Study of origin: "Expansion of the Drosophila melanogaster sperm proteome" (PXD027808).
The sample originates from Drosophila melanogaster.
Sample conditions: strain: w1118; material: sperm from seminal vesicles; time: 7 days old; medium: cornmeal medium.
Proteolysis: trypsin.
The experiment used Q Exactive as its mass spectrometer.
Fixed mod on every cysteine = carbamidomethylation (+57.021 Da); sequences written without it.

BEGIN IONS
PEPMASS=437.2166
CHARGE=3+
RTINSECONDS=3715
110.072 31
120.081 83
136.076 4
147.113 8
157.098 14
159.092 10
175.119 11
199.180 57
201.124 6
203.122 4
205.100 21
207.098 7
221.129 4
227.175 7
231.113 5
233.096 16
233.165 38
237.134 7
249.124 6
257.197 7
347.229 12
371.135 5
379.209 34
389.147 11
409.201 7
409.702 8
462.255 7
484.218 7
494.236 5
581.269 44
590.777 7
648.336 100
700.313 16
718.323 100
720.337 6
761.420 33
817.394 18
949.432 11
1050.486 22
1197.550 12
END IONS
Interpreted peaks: 110.072 (imm H), 120.081 (imm F), 175.119 (y1), 205.100 (internal TM-28), 221.129 (internal FT-28), 231.113 (internal FT-18), 233.096 (internal TM), 233.165 (a2), 237.134 (internal VH), 249.124 (internal FT), 379.209 (y3), 409.201 (y7^2), 494.236 (y4), 581.269 (y5), 700.313 (y6-18), 718.323 (y6), 817.394 (y7)
Ranked matches: {"LFTMVHSDFGR": 0.99}
Mass error: -0.4 ppm; Bond coverage: 6 of 10; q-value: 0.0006; Residues the ladder does not order: L1-M4, F9-G10
Further peaks fit a co-eluting peptide: IIWDSIK, 2+, precursor 437.76. Ions: 147.113 (y1), 227.175 (b2), 347.229 (y3), 462.255 (y4), 648.336 (y5), 761.420 (y6)